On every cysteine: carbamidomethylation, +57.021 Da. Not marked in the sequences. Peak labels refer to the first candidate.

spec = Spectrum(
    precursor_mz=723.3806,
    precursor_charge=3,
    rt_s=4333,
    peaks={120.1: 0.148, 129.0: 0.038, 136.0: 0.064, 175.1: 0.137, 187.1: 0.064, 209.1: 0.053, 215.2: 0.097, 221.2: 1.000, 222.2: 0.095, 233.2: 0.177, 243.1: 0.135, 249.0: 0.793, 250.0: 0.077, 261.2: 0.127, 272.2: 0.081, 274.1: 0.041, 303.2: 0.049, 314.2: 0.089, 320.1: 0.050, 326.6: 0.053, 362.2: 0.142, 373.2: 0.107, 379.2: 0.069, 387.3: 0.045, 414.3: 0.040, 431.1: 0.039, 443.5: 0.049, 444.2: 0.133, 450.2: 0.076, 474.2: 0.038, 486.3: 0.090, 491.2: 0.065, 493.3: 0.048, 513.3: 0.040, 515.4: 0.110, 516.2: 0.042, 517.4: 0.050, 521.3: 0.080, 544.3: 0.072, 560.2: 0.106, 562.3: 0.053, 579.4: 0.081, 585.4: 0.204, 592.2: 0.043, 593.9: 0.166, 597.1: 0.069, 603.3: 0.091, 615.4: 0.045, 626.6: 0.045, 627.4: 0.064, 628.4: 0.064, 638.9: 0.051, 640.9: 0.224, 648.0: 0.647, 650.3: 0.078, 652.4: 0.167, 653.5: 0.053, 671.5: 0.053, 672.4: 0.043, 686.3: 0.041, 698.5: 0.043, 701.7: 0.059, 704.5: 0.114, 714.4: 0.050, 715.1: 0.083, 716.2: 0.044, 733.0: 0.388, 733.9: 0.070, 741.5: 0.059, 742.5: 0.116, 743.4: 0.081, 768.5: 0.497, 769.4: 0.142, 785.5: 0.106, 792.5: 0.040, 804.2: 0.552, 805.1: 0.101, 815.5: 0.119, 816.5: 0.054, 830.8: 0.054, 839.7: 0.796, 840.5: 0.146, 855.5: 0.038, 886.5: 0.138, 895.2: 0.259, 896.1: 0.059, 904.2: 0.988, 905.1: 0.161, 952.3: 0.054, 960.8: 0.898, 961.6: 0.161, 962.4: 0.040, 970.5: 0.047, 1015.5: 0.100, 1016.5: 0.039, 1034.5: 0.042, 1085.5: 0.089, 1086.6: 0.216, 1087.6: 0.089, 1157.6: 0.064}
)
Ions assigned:
  221.2 a2
  904.2 y18^2+
  960.8 y19^2+
  839.7 y17^2+
  249.0 b2
  648.0 y12^2+
  804.2 y16^2+
  768.5 y15^2+
  733.0 y14^2+
  895.2 y18-H2O^2+
  640.9 y19^3+
  1086.6 y10
  652.4 y6
  120.1 F immonium
  362.2 b3
  886.5 y8
  175.1 y1
  444.2 y4
  815.5 y7
  704.5 y13^2+ or b7
  515.4 y5
  560.2 y17^3+
  1015.5 y9
  603.3 y18^3+
  1087.6 y10 isotope
  579.4 y11^2+
  491.2 b4
  1157.6 y11
  136.0 Y immonium
  816.5 y7 isotope
  653.5 y6 isotope
  562.3 b5
  387.3 y3
  615.4 b6-H2O
  516.2 y5 isotope
  274.1 y2
  1016.5 y9 isotope
ID: TFIEAAAGIHAAEAYHAGLVR
Reliability: very high
PTMs: none; Monoisotopic mass: 2167.1174 Da; Precursor mass error: +1.2 ppm; Backbone bonds with an ion: 18 of 20; Measured neutral mass: 2167.120 Da; Order not shown by the fragments: T1-F2, G8-I9

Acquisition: The study covers Rhizobium sp. Leaf68 and Sphingomonas sp. Leaf257. Digest: trypsin. These are HCD spectra acquired on Orbitrap Fusion. Fragments were measured at unit resolution, so match them within 0.5 m/z.